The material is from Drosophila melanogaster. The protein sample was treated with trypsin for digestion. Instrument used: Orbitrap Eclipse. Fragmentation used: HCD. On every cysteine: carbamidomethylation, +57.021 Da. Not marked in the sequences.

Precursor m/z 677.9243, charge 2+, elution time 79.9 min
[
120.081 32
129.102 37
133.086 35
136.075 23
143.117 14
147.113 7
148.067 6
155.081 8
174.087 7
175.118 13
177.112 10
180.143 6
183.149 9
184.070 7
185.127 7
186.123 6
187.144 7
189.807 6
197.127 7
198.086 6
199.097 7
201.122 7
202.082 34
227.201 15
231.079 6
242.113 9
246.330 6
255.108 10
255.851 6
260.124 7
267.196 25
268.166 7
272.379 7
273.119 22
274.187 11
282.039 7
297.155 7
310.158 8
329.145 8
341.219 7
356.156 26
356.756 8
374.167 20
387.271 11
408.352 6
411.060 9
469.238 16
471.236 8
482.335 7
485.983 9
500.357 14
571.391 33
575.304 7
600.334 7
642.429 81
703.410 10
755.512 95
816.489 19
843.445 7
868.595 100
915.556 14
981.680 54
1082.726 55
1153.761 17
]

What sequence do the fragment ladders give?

Precursor m/z 677.9243, charge 2+, neutral mass 1353.834 Da.

We read the y series from the C-terminus, starting from water plus a proton (19.018):
y1 175.118: +156.100 = R
y2 274.187: +99.069 = V
y3 387.271: +113.084 = L/I
y4 500.357: +113.086 = L/I
y5 571.391: +71.034 = A
y6 642.429: +71.038 = A
y7 755.512: +113.083 = L/I
y8 868.595: +113.083 = L/I
y9 981.680: +113.085 = L/I
y10 1082.726: +101.046 = T
y11 1153.761: +71.035 = A
Last y ion to whole peptide (MH+): 201.08 = perhaps N + S (order unknown)

b series, N-terminal end first, starting from the mass of a proton (1.007):
b2 202.082: +201.075 = perhaps N + S (order unknown)
b3 273.119: +71.037 = A
b4 374.167: +101.048 = T
b6 600.334: +226.167 = perhaps L/I + L/I

What the steps support is <gap 201.075>ATLLLAALLVR; they leave the rest open. Any L could be I.

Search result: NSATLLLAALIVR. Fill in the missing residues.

NS accounts for the 201.075 gap (calc. 201.075).
Its calculated mass is 1353.834 Da, and the precursor gives 1353.834.

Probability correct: 99%
Identified fragments: 868.60 is y8 | 755.51 is y7 | 642.43 is y6 | 1082.73 is y10 | 981.68 is y9 | 202.08 is b2 | 571.39 is y5 | 356.16 is b4-18 | 273.12 is b3 | 374.17 is b4 | 1153.76 is y11 | 469.24 is b5-18 | 500.36 is y4 | 175.12 is y1 | 387.27 is y3 | 274.19 is y2 | 255.11 is b3-18 | 242.11 is int(SAT-18) | 600.33 is b6 | 184.07 is b2-18 | 260.12 is int(SAT) | 174.09 is a2 | 185.13 is int(LA)